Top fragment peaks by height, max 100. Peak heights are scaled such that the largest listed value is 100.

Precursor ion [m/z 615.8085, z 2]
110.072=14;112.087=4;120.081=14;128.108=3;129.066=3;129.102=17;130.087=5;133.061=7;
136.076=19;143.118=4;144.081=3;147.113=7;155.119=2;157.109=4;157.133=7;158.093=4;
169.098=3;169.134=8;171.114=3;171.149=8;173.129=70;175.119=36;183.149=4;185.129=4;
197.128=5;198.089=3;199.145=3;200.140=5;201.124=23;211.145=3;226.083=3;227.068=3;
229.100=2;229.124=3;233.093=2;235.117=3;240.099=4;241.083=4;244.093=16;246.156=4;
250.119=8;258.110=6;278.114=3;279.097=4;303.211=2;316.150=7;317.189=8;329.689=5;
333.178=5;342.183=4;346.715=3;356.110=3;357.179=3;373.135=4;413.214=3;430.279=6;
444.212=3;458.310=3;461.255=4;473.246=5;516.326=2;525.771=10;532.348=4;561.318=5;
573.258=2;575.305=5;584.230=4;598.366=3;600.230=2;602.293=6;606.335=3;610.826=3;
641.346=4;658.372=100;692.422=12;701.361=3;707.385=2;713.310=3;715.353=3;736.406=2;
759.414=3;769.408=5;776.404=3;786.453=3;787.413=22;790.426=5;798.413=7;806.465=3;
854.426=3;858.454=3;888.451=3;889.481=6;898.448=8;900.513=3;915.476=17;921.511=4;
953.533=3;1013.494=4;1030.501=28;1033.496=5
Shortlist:
- SLDQEPMLAAR (prob. 99%)
Modifications: none
Chemical formula: C51H87N15O18S
Mass error: -4.0 ppm
Explained intensity: 56%
Cleavages seen: 9 of 10
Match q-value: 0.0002
Measured neutral mass: 1229.602 Da
Peak labels:
| m/z | ion |
|---|---|
| 175.119 | y1 |
| 246.156 | y2 |
| 317.189 | y3 |
| 430.279 | y4 |
| 561.318 | y5 |
| 658.372 | y6 |
| 329.689 | y6^2+ |
| 787.413 | y7 |
| 915.476 | y8 |
| 1030.501 | y9 |
| 201.124 | b2 |
| 316.150 | b3 |
| 444.212 | b4 |
| 573.258 | b5 |
| 157.109 | y1-H2O |
| 158.093 | y1-NH3 |
| 641.346 | y6-NH3 |
| 769.408 | y7-H2O |
| 898.448 | y8-NH3 |
| 173.129 | a2 |
| 157.133 | int(LA-CO) |
| 185.129 | int(LA) |
| 229.100 | int(PM) |
| 240.099 | int(QE-H2O) |
| 244.093 | int(DQ) |
| 258.110 | int(QE) |
| 342.183 | int(PML) |
| 357.179 | int(LDQ) |
| 373.135 | int(DQE) |
| 112.087 | immonium R-NH3 |

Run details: Source organism: Triticum aestivum. Protoplasts harvested 16 h after transfection, lysed, immunoprecipitated on beads, glycine elution; SDS lysis, overnight trypsin digestion, C18 desalting; nanoLC (Easy nLC) Q Exactive LC-MS/MS, data-dependent acquisition. Sample conditions: material: protoplasts; genotype: transient expression of TaSGT1-GFP; treatment: bait TaSGT1-GFP; time: 16 h after transfection; extract: immunoprecipitation eluate. The proteins had been digested by trypsin. The experiment used HCD for fragmentation.